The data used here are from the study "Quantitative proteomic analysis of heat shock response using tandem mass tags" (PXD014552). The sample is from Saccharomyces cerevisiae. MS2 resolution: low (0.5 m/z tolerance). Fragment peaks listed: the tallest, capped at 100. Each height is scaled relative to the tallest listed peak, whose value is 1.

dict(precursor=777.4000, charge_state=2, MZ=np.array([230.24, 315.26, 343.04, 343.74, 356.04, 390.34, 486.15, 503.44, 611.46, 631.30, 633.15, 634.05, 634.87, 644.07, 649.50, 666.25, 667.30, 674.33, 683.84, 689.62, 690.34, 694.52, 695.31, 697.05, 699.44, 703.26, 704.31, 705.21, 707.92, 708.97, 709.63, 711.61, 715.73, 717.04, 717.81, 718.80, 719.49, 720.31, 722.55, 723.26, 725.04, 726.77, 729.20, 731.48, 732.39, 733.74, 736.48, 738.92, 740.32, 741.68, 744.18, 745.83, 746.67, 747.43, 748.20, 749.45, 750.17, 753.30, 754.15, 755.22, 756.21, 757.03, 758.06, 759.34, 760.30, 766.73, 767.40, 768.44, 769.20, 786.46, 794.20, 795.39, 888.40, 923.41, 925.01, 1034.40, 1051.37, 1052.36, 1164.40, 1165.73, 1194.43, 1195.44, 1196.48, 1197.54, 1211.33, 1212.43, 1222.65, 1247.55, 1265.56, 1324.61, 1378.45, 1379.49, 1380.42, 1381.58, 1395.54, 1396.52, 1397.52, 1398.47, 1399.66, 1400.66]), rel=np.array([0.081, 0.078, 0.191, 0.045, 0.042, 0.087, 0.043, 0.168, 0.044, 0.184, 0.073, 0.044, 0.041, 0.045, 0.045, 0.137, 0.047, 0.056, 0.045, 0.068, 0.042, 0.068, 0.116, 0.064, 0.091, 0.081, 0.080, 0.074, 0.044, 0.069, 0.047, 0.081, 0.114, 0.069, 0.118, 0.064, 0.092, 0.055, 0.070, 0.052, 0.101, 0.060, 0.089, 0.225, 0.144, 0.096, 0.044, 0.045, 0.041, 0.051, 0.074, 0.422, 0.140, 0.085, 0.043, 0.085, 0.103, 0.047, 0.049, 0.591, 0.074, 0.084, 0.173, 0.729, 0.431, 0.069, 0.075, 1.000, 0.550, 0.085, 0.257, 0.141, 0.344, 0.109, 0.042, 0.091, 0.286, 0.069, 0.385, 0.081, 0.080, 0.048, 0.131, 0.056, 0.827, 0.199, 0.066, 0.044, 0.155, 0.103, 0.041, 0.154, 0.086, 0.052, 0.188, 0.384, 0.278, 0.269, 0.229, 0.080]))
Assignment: [TMT6plex]-IC[Carbamidomethyl]QEQYLTNR
Estimated confidence: 99%
Explained intensity: 34% | From protein: Nucleus export protein BRL1 (BRL1, P38770) | Protein positions: 342-351 | Species: Saccharomyces cerevisiae | Observed mass: 1552.785 Da | Residues the ladder does not order: C2-Q3, Y6-L7
Marked peaks: 768.44 is precursor-H2O++ | 1211.33 is y9 | 1164.40 is b7 | 888.40 is b5 | 1051.37 is y8 or b6 | 794.20 is y6 | 1212.43 is y9 iso1 | 343.04 is b1 | 631.30 is b3 | 1265.56 is b8 | 1379.49 is b9 | 795.39 is y6 iso1 | 666.25 is y5 | 923.41 is y7 | 1034.40 is b6-NH3 or y8-NH3 | 1380.42 is b9 iso1 | 1194.43 is y9-NH3 | 315.26 is a1 | 1195.44 is y9-NH3 iso1 | 667.30 is y5 iso1 | 1247.55 is b8-H2O